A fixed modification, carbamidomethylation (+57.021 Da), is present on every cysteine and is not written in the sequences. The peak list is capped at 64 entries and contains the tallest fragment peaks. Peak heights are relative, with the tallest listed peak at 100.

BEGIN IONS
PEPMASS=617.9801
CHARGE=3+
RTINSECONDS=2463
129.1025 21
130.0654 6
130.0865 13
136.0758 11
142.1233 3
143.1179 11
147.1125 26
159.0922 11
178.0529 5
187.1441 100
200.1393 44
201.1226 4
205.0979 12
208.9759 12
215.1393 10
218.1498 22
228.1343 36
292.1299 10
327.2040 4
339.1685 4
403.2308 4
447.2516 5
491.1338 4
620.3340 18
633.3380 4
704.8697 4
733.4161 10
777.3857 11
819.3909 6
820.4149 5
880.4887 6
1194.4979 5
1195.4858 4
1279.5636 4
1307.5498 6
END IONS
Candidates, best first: not identified
Observed mass: 1850.918 Da

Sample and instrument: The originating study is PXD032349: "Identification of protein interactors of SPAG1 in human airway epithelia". The origin of the sample is Homo sapiens. Enzyme used for proteolysis: trypsin. Which instrument and fragmentation? Q Exactive HF and HCD.